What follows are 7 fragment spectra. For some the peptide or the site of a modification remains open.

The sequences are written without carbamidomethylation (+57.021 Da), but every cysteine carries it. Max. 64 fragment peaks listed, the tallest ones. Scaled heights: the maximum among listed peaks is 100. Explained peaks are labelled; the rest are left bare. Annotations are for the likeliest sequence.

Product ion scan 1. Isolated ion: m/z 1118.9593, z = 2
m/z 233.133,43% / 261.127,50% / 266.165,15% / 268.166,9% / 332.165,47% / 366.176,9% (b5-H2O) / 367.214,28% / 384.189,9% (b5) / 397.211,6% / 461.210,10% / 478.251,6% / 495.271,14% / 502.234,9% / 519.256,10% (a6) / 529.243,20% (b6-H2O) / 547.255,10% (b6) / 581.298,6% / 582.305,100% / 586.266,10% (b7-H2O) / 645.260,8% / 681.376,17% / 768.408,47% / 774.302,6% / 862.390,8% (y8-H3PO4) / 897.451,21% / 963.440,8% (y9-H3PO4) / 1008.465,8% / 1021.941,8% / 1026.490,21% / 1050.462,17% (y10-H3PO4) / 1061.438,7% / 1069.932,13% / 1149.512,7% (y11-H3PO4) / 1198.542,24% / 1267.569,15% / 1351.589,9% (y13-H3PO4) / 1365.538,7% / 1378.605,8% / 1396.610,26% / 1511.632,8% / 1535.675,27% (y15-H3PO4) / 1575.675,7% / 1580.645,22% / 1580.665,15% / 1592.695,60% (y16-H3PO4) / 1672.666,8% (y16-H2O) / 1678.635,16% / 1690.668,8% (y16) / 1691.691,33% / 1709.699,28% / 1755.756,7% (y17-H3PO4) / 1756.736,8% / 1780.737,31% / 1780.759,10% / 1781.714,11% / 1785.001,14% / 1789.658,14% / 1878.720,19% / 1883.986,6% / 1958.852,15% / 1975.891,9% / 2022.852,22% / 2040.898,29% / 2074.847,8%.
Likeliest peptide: TGGPAYGPSSDVSTASETES[+79.9663]EK, low / TGGPAYGPSSDVSTASET[+79.9663]ESEK, very low / TGGPAYGPSSDVSTAS[+79.9663]ETESEK, very low
Positional isomers that this scan does not fully resolve.

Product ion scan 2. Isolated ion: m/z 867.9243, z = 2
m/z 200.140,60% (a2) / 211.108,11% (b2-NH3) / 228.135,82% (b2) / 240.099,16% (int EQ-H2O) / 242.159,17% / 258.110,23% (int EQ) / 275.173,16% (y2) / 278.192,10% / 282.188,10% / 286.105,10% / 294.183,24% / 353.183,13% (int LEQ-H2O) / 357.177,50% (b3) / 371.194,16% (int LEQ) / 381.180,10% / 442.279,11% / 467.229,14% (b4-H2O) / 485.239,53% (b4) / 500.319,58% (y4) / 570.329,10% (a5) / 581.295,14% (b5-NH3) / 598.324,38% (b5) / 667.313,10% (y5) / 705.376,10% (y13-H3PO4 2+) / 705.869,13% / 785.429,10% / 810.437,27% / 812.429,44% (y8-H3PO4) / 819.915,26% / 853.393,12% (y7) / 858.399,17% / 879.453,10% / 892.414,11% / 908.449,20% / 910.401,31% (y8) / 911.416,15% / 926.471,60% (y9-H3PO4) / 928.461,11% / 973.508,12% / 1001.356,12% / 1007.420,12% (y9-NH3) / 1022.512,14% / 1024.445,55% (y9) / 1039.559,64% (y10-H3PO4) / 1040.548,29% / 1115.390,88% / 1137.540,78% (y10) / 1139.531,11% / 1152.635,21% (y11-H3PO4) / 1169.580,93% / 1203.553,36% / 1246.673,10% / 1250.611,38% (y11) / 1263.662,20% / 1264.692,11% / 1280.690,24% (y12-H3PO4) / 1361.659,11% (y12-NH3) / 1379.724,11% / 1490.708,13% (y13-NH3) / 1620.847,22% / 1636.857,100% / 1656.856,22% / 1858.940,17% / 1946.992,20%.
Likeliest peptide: NLEQILNGGES[+79.9663]PKQK, very high
Share of listed intensity explained: 55%

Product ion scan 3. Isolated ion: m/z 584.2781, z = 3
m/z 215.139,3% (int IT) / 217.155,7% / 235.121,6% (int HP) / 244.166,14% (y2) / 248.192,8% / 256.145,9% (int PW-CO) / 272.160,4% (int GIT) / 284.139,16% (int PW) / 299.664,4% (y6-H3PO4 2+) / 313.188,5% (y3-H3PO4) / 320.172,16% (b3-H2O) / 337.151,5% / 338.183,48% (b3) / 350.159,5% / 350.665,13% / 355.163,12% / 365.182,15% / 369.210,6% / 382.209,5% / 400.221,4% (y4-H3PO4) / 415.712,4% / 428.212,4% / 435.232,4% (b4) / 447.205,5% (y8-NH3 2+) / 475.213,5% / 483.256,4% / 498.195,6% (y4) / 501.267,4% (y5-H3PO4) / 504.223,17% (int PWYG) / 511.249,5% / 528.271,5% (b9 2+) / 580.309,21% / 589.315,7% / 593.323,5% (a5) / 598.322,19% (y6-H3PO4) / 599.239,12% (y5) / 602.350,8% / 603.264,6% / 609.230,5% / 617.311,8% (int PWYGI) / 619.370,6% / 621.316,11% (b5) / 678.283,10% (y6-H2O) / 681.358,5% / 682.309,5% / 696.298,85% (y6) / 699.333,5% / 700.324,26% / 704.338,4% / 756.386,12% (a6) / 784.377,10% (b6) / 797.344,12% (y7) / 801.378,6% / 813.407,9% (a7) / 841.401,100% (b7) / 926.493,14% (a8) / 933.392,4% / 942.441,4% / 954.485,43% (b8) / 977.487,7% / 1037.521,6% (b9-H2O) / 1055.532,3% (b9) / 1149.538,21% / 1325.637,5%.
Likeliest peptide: SLHPWYGITPTSS[+79.9663]PK, high / SLHPWYGITPTS[+79.9663]SPK, very low
Positional isomers that this scan does not fully resolve.
Share of listed intensity explained: 68%

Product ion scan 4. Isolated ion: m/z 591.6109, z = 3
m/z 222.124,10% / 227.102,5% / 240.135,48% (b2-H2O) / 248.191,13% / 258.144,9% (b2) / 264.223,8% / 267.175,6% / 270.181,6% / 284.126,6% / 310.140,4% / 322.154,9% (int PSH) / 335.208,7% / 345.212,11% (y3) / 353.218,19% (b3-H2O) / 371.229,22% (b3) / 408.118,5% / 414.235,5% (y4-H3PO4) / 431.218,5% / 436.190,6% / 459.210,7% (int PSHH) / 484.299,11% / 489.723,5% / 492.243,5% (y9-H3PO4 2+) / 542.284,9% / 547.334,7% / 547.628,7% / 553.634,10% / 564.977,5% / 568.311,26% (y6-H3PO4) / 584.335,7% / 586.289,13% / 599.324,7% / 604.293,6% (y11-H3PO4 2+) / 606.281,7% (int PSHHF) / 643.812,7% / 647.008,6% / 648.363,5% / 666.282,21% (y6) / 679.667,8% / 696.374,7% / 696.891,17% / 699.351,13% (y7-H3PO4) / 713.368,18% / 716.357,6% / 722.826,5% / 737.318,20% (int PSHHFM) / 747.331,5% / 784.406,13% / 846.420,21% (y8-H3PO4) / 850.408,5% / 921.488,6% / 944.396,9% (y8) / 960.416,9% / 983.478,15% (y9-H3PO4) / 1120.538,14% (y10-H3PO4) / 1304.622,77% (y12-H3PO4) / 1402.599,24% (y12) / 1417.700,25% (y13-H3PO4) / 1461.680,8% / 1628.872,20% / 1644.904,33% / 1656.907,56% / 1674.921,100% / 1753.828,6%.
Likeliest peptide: EKIPSHHFMPGS[+79.9663]PTK, high
Share of listed intensity explained: 45%

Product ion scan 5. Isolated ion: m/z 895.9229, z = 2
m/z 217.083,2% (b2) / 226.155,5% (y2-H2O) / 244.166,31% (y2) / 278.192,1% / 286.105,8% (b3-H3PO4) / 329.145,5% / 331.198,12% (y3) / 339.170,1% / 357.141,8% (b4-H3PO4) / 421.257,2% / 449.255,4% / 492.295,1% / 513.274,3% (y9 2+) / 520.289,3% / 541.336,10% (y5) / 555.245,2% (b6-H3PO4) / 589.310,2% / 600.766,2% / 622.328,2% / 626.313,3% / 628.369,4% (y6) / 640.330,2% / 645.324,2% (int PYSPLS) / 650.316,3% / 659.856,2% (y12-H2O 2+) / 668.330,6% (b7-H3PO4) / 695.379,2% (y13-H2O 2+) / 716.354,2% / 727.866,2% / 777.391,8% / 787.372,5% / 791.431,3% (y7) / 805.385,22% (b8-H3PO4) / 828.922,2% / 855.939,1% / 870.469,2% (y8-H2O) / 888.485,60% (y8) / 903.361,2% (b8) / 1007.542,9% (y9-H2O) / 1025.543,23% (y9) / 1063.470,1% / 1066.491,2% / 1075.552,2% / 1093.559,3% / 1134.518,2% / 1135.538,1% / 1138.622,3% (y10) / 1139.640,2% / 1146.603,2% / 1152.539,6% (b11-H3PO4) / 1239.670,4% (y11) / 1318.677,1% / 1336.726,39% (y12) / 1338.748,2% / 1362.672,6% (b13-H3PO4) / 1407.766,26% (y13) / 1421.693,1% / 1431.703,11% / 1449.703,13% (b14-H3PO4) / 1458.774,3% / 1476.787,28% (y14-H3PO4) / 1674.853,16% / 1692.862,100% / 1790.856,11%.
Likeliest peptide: SES[+79.9663]APTLHPYSPLSPK, high / S[+79.9663]ESAPTLHPYSPLSPK, very low
Positional isomers that this scan does not fully resolve.
Share of listed intensity explained: 62%

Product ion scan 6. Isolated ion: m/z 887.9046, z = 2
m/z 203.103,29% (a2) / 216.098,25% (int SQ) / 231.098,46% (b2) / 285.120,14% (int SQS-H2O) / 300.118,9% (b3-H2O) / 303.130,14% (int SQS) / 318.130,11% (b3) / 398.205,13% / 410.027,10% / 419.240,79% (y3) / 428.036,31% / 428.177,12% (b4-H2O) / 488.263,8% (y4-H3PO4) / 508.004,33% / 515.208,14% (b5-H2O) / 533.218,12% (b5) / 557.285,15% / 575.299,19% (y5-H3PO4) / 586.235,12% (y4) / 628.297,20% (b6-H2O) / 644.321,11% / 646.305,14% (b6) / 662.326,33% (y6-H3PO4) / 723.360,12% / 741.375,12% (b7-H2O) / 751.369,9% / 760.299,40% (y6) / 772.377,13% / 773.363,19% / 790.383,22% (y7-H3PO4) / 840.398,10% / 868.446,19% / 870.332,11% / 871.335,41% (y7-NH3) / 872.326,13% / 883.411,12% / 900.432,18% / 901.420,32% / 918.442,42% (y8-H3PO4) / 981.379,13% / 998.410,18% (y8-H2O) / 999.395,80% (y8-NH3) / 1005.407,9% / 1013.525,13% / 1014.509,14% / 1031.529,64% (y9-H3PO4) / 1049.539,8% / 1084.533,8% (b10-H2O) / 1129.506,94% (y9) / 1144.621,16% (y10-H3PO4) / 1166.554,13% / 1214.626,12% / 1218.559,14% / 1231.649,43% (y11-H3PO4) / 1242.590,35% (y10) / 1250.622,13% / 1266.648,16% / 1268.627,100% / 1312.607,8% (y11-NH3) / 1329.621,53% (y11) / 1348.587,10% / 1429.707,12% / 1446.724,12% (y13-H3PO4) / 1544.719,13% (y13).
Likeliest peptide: TESQSLLQQSSS[+79.9663]PFR, very high
Share of listed intensity explained: 65%

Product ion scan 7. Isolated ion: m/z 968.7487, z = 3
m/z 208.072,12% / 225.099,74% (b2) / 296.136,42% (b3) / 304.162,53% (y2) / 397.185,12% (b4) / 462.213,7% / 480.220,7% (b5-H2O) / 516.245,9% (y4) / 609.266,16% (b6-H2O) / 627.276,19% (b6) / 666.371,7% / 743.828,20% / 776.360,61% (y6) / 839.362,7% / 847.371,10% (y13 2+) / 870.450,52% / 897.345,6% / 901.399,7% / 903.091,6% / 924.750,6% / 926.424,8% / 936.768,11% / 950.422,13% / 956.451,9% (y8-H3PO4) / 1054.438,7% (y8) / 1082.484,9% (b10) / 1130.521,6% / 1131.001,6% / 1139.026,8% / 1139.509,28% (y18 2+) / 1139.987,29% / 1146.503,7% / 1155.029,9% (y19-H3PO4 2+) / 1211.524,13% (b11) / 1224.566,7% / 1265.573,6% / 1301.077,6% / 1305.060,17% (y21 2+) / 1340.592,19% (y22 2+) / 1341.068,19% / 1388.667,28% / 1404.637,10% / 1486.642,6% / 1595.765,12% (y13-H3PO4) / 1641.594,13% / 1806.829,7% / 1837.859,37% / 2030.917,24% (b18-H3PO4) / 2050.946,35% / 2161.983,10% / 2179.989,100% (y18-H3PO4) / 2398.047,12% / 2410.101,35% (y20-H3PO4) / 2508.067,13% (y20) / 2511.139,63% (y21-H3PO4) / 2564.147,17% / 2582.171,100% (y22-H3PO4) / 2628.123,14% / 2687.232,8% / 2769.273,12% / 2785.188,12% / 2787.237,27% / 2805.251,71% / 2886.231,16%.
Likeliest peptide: SHATTEPEQTEPEQREPT[+79.9663]PYPDER, high
Share of listed intensity explained: 56%

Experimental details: The material is from Homo sapiens. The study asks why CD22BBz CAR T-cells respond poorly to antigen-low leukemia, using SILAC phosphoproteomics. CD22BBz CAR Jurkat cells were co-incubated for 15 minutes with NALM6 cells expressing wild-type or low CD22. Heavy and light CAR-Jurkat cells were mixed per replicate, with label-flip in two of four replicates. Digestion protease: trypsin. Data acquired on Q Exactive HF-X. Where isotope peaks gave a fragment's charge, it was converted to its singly charged m/z.